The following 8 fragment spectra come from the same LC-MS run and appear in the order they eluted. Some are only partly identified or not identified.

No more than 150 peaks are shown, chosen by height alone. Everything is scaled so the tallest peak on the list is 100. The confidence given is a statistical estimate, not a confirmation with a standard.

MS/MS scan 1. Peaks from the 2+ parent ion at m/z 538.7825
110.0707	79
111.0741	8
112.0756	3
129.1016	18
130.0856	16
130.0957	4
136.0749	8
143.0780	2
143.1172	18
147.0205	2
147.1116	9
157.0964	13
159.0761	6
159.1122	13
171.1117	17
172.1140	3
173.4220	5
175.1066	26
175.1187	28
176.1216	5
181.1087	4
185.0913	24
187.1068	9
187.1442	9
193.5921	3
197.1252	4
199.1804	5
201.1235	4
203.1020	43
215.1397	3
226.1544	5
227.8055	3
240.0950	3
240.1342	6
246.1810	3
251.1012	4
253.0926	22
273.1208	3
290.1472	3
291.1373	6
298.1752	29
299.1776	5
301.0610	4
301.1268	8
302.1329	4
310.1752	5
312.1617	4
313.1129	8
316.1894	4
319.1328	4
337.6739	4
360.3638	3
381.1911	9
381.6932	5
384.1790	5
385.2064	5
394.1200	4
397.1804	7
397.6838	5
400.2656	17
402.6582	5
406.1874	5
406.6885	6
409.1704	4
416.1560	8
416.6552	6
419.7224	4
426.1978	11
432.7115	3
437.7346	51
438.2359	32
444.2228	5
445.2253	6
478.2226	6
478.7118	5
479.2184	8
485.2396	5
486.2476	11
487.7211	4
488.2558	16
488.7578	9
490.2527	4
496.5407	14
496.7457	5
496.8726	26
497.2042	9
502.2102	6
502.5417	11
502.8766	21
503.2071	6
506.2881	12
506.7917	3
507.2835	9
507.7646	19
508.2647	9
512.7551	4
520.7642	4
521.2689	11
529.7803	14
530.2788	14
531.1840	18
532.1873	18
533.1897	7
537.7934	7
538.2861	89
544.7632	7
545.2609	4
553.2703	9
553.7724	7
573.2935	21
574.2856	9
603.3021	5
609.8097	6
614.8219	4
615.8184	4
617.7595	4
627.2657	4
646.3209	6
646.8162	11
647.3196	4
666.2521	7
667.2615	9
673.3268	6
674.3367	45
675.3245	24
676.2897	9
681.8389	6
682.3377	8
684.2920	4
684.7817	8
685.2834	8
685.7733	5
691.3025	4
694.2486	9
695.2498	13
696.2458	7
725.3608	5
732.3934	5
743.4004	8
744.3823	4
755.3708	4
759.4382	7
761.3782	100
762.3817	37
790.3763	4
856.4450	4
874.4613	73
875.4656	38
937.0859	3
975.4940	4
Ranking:
  TTLSTDPK[+58.0055]R [0.30]
Peak labels:
761.3782  y6
874.4613  y7
437.7346  y7++
674.3367  y5
203.1020  b2
875.4656  y7 13C
762.3817  y6 13C
438.2359  y7++ 13C
298.1752  b3-H2O
175.1187  y1
175.1066  a2
185.0913  b2-H2O
573.2935  y4
488.2558  y8++
530.2788  precursor-H2O++ 13C
529.7803  precursor-H2O++
486.2476  b5-H2O
381.1911  y6++
488.7578  y8++ 13C
385.2064  b4-H2O
176.1216  y1 13C
299.1776  b3-H2O 13C
381.6932  y6++ 13C
856.4450  y7-H2O
316.1894  b3
975.4940  y8
337.6739  y5++

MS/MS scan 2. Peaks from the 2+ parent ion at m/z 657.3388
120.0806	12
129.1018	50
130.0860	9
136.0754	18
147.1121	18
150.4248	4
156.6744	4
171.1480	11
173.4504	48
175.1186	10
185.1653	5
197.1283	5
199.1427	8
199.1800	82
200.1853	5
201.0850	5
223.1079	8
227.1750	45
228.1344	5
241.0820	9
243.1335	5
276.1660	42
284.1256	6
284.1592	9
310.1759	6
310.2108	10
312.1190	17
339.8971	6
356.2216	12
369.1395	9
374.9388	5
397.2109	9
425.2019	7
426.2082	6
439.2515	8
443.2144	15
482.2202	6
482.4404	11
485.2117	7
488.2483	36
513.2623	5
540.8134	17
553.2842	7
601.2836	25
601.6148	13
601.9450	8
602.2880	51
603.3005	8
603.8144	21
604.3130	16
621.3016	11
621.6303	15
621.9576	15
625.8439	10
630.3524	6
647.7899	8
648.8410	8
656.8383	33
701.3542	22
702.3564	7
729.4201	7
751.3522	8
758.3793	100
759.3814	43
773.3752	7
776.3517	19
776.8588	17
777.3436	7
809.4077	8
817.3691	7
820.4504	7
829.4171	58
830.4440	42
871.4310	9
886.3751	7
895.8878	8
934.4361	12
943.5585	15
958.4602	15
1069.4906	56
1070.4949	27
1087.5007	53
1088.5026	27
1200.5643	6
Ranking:
  ILT[+27.9949]EAGVNPDTR [0.90]
Peak labels:
758.3793  y7
199.1800  a2
829.4171  y8
1069.4906  y10-H2O
1087.5007  y10
602.2880  y5
227.1750  b2
759.3814  y7 13C
276.1660  y2
488.2483  y4
1070.4949  y10-H2O 13C
1088.5026  y10 13C
701.3542  y6
958.4602  y9
443.2144  internal-LT[+27.9949]EA
356.2216  b3
175.1186  y1
809.4077  b8-NH3
702.3564  y6 13C
200.1853  a2 13C
243.1335  internal-LT[+27.9949]
228.1344  internal-AGV
201.0850  internal-EA

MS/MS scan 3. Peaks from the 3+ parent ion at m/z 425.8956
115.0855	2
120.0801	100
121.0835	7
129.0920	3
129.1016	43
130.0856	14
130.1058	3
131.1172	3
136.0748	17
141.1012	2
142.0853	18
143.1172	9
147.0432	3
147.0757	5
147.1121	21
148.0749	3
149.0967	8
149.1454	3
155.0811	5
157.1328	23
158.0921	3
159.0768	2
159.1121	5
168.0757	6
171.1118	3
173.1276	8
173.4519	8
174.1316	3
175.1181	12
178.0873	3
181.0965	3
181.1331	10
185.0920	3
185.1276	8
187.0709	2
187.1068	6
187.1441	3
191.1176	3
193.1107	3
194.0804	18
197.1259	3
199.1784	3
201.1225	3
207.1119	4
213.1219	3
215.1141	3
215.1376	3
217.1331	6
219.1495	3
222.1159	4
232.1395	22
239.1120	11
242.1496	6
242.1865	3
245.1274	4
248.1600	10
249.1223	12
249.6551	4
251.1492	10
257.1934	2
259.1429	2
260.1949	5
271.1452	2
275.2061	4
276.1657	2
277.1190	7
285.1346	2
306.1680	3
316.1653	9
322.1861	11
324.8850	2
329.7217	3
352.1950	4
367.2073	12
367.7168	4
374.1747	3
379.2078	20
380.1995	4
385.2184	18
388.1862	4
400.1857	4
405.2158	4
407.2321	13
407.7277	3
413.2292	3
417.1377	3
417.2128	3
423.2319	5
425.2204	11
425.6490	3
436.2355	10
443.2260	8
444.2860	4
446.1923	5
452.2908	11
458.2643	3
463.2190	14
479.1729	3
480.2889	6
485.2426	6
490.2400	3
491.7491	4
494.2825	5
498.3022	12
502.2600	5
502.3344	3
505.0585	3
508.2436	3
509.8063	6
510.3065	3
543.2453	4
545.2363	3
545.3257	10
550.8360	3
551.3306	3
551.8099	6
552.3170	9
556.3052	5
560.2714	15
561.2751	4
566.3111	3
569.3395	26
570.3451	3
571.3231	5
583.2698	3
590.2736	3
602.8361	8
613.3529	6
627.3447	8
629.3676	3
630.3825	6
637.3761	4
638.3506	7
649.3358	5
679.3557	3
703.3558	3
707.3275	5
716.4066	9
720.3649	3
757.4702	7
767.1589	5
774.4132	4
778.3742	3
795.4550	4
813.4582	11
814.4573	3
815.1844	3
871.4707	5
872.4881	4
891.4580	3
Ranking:
  K[+58.0055]FEPFAIHTK [0.70]
Peak labels:
120.0801  Imm-F
129.1016  y1-H2O
569.3395  y5
147.1121  y1
385.2184  y3
560.2714  b4
130.0856  y1-NH3
463.2190  b3
407.2321  y7++
367.2073  y3-H2O
498.3022  y4
813.4582  y7
322.1861  internal-AIH
248.1600  y2
716.4066  y6
316.1653  b2-H2O
552.3170  y5-NH3
121.0835  Imm-F 13C
480.2889  y4-H2O
159.1121  a1
446.1923  b3-NH3
423.2319  internal-AIHT
249.6551  y4++
561.2751  b4 13C
352.1950  internal-IHT
795.4550  y7-H2O
543.2453  b4-NH3
570.3451  y5 13C
551.3306  y5-H2O
778.3742  b6
566.3111  internal-PFAIH
814.4573  y7 13C
891.4580  b7
193.1107  y3++
130.1058  y1-H2O 13C
276.1657  y5-H2O++
159.0768  b2-NH3++

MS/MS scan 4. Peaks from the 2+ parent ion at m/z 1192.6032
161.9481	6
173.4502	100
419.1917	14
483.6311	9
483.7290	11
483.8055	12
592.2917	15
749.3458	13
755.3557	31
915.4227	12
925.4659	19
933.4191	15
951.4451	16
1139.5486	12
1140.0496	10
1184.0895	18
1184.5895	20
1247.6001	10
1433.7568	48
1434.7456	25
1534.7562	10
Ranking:
  [+27.9949]-YGLGSKDTTPAQIVAVYENTTK [0.35]
Peak labels:
1433.7568  y13
755.3557  y6
1184.5895  precursor-NH3++ 13C
925.4659  y8
1184.0895  precursor-NH3++
951.4451  b9
933.4191  b9-H2O
592.2917  y5
419.1917  b4
749.3458  b7
1247.6001  b12

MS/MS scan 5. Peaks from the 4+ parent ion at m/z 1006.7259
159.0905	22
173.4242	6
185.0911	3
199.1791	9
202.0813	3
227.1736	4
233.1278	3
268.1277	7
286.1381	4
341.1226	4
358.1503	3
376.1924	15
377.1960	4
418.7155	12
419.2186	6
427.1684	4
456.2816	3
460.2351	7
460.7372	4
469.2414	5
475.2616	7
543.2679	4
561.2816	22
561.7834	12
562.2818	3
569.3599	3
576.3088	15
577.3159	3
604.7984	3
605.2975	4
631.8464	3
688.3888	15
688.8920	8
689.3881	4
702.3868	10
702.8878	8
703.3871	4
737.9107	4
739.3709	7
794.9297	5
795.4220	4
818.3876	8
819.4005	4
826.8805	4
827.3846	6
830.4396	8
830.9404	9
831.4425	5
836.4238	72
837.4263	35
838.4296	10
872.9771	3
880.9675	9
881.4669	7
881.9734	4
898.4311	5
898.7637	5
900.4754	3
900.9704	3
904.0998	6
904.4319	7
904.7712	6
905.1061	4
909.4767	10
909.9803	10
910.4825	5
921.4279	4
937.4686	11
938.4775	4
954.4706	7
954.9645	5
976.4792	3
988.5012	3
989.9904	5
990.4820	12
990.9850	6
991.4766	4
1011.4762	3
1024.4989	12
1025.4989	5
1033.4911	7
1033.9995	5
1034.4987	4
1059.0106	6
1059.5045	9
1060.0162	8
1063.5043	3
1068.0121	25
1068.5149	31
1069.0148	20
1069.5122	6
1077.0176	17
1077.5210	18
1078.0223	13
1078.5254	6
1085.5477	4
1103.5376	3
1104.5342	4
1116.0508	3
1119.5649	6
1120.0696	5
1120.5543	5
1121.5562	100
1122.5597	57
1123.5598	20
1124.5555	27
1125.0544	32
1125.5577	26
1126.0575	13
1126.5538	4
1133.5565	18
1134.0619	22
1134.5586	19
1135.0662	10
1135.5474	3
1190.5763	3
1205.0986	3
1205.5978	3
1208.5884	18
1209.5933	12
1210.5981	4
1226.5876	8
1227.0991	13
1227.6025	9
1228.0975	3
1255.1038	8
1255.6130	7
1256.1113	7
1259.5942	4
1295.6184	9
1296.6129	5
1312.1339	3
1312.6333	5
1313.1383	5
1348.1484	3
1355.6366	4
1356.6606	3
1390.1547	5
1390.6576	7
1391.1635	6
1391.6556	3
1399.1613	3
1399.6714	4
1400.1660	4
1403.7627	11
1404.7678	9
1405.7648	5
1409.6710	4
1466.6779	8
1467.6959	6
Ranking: unknown

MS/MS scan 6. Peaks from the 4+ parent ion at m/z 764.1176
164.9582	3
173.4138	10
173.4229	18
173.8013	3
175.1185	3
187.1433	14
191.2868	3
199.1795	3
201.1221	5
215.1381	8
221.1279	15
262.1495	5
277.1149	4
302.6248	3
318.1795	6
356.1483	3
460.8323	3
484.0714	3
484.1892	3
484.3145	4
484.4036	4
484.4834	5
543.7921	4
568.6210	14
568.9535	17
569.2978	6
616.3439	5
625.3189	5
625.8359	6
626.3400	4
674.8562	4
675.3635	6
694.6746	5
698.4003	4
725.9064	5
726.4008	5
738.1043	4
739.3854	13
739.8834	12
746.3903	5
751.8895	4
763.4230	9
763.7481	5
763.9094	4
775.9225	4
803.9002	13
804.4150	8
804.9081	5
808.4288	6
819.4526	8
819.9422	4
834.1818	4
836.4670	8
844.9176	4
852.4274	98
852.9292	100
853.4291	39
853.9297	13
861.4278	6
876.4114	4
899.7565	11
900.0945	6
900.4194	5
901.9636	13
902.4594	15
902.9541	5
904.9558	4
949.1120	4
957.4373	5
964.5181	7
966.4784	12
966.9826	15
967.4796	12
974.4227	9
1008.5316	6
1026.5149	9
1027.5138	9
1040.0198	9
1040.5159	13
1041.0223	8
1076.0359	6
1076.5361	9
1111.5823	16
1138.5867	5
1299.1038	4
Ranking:
  TLGWDSDQAFEVPEEVYAHYRELAAR as its M+1 isotope [0.90]
Peak labels:
852.9292  y14++ 13C
852.4274  y14++
853.4291  y14++ 13C2
568.9535  y14+++ 13C
966.9826  y16++ 13C
902.4594  y15++ 13C
187.1433  a2
568.6210  y14+++
901.9636  y15++
1040.5159  y17++ 13C
739.3854  y12++
853.9297  y14++ 13C3
803.9002  y13++
739.8834  y12++ 13C
967.4796  y16++ 13C2
966.4784  y16++
974.4227  b9
1040.0198  y17++
1041.0223  y17++ 13C2
215.1381  b2
675.3635  y11++ 13C
902.9541  y15++ 13C2
625.3189  y10++
674.8562  y11++
543.7921  y9++
698.4003  y6-NH3
175.1185  y1

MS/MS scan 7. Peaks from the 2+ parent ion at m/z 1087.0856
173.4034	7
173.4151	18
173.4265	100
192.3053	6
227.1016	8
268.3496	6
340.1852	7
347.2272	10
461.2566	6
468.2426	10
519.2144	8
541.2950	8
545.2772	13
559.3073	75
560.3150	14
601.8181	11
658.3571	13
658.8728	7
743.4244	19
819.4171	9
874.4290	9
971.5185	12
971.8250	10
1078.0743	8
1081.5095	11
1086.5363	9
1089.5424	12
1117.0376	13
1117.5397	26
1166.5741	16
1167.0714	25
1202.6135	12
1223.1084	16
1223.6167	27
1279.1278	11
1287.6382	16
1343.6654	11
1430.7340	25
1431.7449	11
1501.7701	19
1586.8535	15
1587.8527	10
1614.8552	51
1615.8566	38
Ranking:
  [+27.9949]-LYRPFNAQALIDAIPDTVK [0.60]
Peak labels:
559.3073  y5
1614.8552  b14
1615.8566  b14 13C
1430.7340  b12
743.4244  y7
1501.7701  b13
1586.8535  a14
560.3150  y5 13C
658.3571  b11++
545.2772  b9++
1202.6135  b10
1089.5424  b9
1431.7449  b12 13C
601.8181  b10++
1587.8527  a14 13C
347.2272  y3
819.4171  b6
541.2950  y5-H2O
1078.0743  precursor-H2O++

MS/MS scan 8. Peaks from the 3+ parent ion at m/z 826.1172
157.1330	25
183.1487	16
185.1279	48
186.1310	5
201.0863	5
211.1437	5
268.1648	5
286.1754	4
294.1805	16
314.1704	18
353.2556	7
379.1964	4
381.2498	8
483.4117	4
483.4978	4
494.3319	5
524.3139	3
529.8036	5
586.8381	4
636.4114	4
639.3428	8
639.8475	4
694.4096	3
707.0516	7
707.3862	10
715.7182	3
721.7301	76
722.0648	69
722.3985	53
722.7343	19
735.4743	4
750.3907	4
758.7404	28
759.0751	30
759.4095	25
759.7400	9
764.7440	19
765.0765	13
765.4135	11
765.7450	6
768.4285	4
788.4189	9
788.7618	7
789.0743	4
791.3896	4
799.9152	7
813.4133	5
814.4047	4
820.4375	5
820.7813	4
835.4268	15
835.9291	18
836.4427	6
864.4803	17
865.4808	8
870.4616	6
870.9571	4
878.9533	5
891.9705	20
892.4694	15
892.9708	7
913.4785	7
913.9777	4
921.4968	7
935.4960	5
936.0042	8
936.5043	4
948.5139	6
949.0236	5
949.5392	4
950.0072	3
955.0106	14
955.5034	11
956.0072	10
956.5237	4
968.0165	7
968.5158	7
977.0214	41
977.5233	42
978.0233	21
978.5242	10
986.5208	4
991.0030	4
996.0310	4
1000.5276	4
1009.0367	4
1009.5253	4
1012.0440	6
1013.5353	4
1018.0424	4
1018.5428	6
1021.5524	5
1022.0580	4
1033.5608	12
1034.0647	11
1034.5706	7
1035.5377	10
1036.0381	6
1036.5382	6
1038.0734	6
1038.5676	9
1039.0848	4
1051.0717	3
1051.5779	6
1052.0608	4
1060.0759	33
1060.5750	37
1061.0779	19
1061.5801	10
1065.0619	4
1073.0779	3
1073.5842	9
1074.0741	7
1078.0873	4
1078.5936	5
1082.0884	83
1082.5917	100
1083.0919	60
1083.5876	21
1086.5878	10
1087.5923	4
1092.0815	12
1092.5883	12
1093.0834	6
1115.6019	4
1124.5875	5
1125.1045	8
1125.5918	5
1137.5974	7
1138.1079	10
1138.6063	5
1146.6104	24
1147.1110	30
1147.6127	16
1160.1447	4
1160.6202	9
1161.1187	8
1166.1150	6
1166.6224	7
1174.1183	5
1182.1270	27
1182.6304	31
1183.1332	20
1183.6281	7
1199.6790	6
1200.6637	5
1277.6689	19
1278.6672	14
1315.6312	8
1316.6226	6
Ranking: not identified

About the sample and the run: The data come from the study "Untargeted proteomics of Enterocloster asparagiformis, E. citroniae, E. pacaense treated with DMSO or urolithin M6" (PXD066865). The sample: material: cell lysate; treatment: vehicle (DMSO); time: 4 h. Protease: trypsin. MS/MS acquired on Orbitrap Fusion.